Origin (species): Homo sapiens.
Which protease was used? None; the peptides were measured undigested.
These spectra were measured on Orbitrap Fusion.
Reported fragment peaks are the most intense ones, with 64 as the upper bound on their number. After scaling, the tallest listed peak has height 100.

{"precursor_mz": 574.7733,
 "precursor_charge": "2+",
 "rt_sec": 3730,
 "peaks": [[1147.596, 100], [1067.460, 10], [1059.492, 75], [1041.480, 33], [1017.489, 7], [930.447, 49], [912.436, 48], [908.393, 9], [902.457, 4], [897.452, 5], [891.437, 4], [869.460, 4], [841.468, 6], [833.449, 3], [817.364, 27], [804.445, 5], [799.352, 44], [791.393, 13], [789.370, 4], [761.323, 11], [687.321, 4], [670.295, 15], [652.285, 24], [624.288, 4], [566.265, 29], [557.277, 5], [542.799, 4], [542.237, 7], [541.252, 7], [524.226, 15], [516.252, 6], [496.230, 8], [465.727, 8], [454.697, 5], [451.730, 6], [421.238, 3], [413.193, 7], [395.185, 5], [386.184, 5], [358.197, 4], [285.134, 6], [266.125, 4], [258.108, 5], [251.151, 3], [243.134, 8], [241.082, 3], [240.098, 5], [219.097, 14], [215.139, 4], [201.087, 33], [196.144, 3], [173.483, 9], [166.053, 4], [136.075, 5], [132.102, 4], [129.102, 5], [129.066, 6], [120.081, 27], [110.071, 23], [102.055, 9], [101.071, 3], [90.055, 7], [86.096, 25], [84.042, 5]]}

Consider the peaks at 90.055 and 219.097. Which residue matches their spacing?
Delta = 129.042; match: glutamate (E) (residue mass 129.043).

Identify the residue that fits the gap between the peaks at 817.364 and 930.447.
The match is leucine or isoleucine (L/I): gap 113.083, residue mass 113.084.

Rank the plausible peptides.
EQFHQFLEA (prob. 99%)

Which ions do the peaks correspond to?
m/z 86.096: immonium L/I
m/z 90.055: y1
m/z 101.071: immonium Q
m/z 102.055: a1
m/z 110.071: immonium H
m/z 120.081: immonium F
m/z 201.087: y2-18
m/z 215.139: internal-LE-28
m/z 219.097: y2
m/z 240.098: b2-18
m/z 241.082: b2-17
m/z 243.134: internal-LE
m/z 258.108: b2
m/z 266.125: internal-HQ
m/z 285.134: internal-FH
m/z 413.193: internal-QFH
m/z 465.727: b7(2+)
m/z 524.226: b4-18
m/z 541.252: internal-QFHQ
m/z 542.237: b4
m/z 566.265: prec-17(2+)
m/z 652.285: b5-18
m/z 670.295: b5
m/z 789.370: a6
m/z 799.352: b6-18
m/z 817.364: b6
m/z 891.437: y7
m/z 902.457: a7
m/z 912.436: b7-18
m/z 930.447: b7
m/z 1041.480: b8-18
m/z 1059.492: b8

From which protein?
tRNA-dihydrouridine(47) synthase [NAD(P)(+)]-like (DUS3L, Q96G46), residues 39 to 47.

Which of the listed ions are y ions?
y1, y2 and y7.

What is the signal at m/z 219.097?
Peak at m/z 219.097, assigned y2: the last 2 residues (EA), charge 1+.

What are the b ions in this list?
b2, b4, b5, b6, b7 and b8.